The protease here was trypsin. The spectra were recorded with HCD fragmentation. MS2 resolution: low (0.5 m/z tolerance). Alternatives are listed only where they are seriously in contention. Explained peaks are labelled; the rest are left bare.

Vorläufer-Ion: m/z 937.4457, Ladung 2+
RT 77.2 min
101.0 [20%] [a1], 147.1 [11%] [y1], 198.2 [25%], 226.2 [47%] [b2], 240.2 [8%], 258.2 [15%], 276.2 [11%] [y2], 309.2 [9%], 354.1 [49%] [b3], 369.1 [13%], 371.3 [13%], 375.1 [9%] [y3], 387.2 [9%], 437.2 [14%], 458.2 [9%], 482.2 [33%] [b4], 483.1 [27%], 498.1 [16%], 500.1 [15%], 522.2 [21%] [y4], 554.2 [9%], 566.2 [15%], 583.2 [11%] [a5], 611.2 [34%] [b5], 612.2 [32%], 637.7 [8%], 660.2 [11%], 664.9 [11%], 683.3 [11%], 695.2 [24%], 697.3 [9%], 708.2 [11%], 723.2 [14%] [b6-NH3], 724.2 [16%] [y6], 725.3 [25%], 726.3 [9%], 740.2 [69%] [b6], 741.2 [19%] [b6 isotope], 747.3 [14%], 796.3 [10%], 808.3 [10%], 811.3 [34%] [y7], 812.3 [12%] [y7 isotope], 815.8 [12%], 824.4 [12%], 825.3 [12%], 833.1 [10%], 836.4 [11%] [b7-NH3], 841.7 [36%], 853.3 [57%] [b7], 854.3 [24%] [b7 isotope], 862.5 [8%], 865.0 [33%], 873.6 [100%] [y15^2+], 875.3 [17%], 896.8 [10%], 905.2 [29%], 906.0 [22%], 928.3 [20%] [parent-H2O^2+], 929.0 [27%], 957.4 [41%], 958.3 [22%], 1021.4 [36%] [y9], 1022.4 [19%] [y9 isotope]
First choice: (cam)-APQQEELPLSSDM(ox)VEK
Estimated probability: 0.90
Other candidates: -
PTMs: carbamidomethylation on the N-terminus and oxidation on M13 | Chemical formula: C78H128N20O31S | Calculated monoisotopic mass: 1872.8775 Da | Share of listed intensity explained: 50% | Backbone bonds with an ion: 13 of 15 | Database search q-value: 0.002 | Measured neutral mass: 1872.877 Da | Order taken from the database: P8-L9, S11-D12